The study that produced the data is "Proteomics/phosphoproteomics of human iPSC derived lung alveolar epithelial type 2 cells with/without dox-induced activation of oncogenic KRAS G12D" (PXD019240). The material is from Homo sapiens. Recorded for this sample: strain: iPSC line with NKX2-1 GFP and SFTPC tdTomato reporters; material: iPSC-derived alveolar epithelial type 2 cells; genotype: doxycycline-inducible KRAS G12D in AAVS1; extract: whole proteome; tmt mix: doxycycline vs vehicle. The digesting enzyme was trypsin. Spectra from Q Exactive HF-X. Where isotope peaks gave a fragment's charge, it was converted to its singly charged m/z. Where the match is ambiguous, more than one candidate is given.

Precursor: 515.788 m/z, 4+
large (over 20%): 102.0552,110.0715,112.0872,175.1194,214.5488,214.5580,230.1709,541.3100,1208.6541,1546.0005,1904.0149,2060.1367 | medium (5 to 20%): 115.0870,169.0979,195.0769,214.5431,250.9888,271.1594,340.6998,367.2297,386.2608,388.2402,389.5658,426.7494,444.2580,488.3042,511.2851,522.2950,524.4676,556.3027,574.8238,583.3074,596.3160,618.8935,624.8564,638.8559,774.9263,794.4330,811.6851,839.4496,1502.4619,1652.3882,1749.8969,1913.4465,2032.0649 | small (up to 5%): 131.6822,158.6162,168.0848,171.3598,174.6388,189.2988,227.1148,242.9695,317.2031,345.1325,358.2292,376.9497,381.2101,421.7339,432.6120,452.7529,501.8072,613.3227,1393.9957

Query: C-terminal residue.
R (arginine).

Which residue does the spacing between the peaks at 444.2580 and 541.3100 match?
A difference of 97.0520 is observed; it matches proline (P), residue mass 97.0528.

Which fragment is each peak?
102.0552: imm(E)
110.0715: imm(H)
112.0872: imm(R-NH3)
175.1194: y1+
230.1709: cleaved tag
271.1594: y5++
340.6998: y6-NH3++
367.2297: b1+
426.7494: b5++
444.2580: y4+
511.2851: p-H2O++++
522.2950: y15+++
541.3100: y5+
556.3027: y11++
574.8238: b9++
583.3074: b3+
596.3160: y12-NH3++
638.8559: b10++
1208.6541: y12+
2060.1367: p+

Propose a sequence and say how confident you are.
(tmt)-HESLRPAAGQSRPPTAR
Confidence: confident

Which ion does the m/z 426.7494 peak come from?
You are looking at b5++ at m/z 426.7494, which corresponds to the first 5 residues (HESLR), charge 2+.

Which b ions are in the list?
b1, b3, b5, b9 and b10.